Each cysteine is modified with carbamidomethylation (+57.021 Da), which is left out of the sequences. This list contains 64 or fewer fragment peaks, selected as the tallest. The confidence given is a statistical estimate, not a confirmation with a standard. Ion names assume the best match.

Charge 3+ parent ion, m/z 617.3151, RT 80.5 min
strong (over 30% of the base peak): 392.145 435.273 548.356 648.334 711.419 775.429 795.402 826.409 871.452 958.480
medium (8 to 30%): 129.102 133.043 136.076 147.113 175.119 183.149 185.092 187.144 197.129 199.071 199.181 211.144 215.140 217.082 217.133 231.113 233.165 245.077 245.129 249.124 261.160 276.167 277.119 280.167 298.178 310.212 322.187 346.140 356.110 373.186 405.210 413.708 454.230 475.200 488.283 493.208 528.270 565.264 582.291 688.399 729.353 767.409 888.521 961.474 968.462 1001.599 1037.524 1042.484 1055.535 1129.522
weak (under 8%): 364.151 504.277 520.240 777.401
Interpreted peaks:
  175.119 y_1
  322.187 y_2
  435.273 y_3
  548.356 y_4
  711.419 y_5
  871.452 y_6
  958.480 y_7
  1055.535 y_8
  528.270 y_8(2+)
  276.167 b_2
  648.334 b_6
  795.402 b_7
  1037.524 y_8-H2O
  777.401 b_7-H2O
  961.474 b_9-H2O
  767.409 a_7
  346.140 TDF-H2O internal
  364.151 TDF internal
  405.210 FGVT internal
  133.043 C(cam) immonium
  136.076 Y immonium
Rank 1: KFGVTDFPSCYLLFR - 0.99
Modified residues: only the fixed ones; Monoisotopic mass: 1848.9233 Da; Precursor mass error: +0.1 ppm; Matched intensity: 43%; Cleavages seen: 10 of 14; Protein match: Sulfhydryl oxidase 1 (QSOX1, O00391); Location: 228-242; Organism: Homo sapiens

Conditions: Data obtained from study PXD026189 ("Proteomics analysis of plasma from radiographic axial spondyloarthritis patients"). Species: Homo sapiens. Conditions of this sample: material: depleted plasma; treatment: adalimumab; clinical group: axial spondyloarthritis, non-responder. Proteolysis: trypsin. The instrument in this experiment was Q Exactive HF.